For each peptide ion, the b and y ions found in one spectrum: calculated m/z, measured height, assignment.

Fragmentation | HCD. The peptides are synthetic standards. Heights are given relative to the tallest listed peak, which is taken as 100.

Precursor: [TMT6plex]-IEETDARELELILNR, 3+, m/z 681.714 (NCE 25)
[
• 175.119:2.0 [y1]
• 522.780:2.0 [b7(2+)]
• 601.339:2.0 [b3]
• 613.864:100.0 [y10(2+)]
• 628.414:2.0 [y5]
• 708.364:3.0 [b10(2+)]
• 721.902:4.0 [y12(2+)]
• 764.906:1.0 [b11(2+)]
• 817.414:39.0 [b5]
• 821.448:2.0 [b12(2+)]
• 877.991:1.0 [b13(2+)]
• 935.012:2.0 [b14(2+)]
]

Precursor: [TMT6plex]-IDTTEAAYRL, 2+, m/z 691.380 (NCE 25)
[
• 343.254:39.0 [b1]
• 458.281:89.0 [b2]
• 559.329:10.0 [b3]
• 593.341:57.0 [y5]
• 625.833:100.0 [b9(2+)]
• 789.419:61.0 [b5]
• 823.431:8.0 [y7]
• 860.456:20.0 [b6]
• 924.479:67.0 [y8]
• 931.493:34.0 [b7]
• 1039.505:39.0 [y9]
• 1094.557:13.0 [b8]
]

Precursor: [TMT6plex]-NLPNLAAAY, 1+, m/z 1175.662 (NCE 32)
[
• 344.213:62.0 [b1]
• 457.297:100.0 [b2]
• 554.350:6.0 [b3]
• 668.393:41.0 [b4]
• 719.372:9.0 [y7]
• 781.477:51.0 [b5]
• 832.456:3.0 [y8]
• 852.514:69.0 [b6]
• 923.551:54.0 [b7]
• 994.588:29.0 [b8]
]

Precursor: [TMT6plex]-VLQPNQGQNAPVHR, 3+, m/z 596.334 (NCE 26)
[
• 175.119:11.0 [y1]
• 254.653:6.0 [y4(2+)]
• 290.172:3.0 [y5(2+)]
• 312.178:9.0 [y2]
• 329.239:4.0 [b1]
• 347.193:3.0 [y6(2+)]
• 411.222:3.0 [y7(2+)]
• 439.733:8.0 [y8(2+)]
• 442.323:14.0 [b2]
• 503.762:6.0 [y9(2+)]
• 508.299:45.0 [y4]
• 570.381:100.0 [b3]
• 579.336:20.0 [y5]
• 609.310:21.0 [y11(2+)]
• 693.379:32.0 [y6]
• 781.477:20.0 [b5]
• 806.941:6.0 [b13(2+)]
• 821.438:12.0 [y7]
• 878.459:35.0 [y8]
• 909.536:8.0 [b6]
• 966.557:6.0 [b7]
• 1006.518:9.0 [y9]
• 1094.616:2.0 [b8]
• 1120.561:2.0 [y10]
• 1217.613:1.0 [y11]
• 1279.696:2.0 [b10]
]